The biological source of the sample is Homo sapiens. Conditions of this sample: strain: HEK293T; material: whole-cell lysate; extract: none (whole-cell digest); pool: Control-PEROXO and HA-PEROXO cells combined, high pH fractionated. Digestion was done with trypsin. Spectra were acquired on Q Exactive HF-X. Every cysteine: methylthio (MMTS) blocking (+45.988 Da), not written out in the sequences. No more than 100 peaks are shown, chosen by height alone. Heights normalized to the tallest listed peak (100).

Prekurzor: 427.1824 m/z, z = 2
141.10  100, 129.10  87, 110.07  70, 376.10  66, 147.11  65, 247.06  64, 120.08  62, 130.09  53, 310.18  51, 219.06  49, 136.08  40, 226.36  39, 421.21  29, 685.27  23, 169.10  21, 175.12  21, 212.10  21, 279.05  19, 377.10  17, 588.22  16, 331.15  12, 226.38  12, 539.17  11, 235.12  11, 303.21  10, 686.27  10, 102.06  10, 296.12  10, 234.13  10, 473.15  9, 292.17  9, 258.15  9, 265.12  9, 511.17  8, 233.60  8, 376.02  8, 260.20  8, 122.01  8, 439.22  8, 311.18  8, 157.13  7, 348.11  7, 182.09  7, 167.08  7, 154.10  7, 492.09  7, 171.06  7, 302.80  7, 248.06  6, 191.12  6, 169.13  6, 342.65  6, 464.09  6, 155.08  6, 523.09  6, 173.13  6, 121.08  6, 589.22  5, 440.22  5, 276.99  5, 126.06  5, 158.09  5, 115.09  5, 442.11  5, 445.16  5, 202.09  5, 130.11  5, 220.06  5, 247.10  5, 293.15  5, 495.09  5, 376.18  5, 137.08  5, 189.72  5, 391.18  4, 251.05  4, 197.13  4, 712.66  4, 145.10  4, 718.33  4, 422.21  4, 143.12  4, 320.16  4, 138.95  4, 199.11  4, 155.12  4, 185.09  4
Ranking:
1) APPCEYK (98%)
Molecular formula: C37H56N8O11S2 | Calculated monoisotopic mass: 852.3510 Da | Explained intensity: 49% | Backbone bonds with an ion: 5 of 6 | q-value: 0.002 | Measured neutral mass: 852.350 Da
Peak identities:
a2: 141.10
y1-H2O: 129.10
internal-PCE: 376.10
y1: 147.11
y1-NH3: 130.09
y2: 310.18
imm. Y: 136.08
y3-H2O: 421.21
y5: 685.27
b2: 169.10
internal-PCE isotope: 377.10
y4: 588.22
internal-PCEY: 539.17
y5 isotope: 686.27
imm. E: 102.06
internal-PPCE: 473.15
y2-H2O: 292.17
y3: 439.22
y2 isotope: 311.18
y4 isotope: 589.22
internal-CEY: 442.11
y1-H2O isotope: 130.11
y2-NH3: 293.15
imm. Y isotope: 137.08
y3-H2O isotope: 422.21